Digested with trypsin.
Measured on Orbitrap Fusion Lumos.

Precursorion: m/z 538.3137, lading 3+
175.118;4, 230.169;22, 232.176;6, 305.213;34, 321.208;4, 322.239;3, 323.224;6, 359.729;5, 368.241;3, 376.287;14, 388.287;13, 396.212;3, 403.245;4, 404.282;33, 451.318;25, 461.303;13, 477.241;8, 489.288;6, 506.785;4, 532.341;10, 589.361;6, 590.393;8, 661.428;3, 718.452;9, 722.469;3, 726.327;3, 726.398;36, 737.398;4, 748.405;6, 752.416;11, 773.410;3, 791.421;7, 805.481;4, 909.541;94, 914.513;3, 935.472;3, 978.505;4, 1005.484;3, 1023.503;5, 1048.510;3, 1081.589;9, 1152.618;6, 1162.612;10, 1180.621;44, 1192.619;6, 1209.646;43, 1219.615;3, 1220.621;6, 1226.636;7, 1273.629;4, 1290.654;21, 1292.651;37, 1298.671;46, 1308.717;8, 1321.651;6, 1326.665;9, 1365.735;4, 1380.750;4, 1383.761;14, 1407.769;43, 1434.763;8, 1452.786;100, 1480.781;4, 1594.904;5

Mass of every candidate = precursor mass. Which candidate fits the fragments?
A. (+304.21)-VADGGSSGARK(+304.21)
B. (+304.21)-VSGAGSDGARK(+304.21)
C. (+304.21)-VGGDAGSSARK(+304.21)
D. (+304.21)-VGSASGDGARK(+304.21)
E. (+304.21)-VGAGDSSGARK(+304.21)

E fits best. Tally of matched b and y ions: 8 for A, 6 for B, 8 for C, 8 for D and 13 for E.

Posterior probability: 0.99
Annotated peaks:
| m/z | ion |
|---|---|
| 451.318 | y1 |
| 368.241 | y4^2+ |
| 909.541 | y6 |
| 1081.589 | y8 |
| 1152.618 | y9 |
| 1209.646 | y10 |
| 404.282 | b1 |
| 461.303 | b2 |
| 532.341 | b3 |
| 589.361 | b4 |
| 791.421 | b6 |
| 935.472 | b8 |
| 1162.612 | b10 |
| 590.393 | y2-17 |
| 661.428 | y3-17 |
| 718.452 | y4-17 |
| 359.729 | y4-17^2+ |
| 805.481 | y5-17 |
| 403.245 | y5-17^2+ |
| 1192.619 | y10-17 |
| 773.410 | b6-18 |
| 376.287 | a1 |
| 305.213 | intact tag |